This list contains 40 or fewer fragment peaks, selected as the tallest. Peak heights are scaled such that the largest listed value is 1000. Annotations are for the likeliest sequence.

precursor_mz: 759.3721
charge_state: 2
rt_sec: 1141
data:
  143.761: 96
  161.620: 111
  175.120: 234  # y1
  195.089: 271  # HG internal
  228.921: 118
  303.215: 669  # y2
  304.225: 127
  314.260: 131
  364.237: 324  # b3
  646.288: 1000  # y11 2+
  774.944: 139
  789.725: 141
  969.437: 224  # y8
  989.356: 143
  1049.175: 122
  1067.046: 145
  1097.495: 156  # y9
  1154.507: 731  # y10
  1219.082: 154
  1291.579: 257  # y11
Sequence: IIHGQGYSDEDKR - 99%
Mods: none | Molecular formula: C64H100N20O23 | Error: +1.7 ppm | Backbone bonds with an ion: 6 of 12 | Measured neutral mass: 1516.730 Da | Order not fixed by the main ion series: G6-D11

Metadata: Recorded for this sample: organism: Pseudodiploria clivosa; material: coral nubbin (tissue with skeleton). The enzyme used for digestion was trypsin. Run on Orbitrap Fusion Lumos.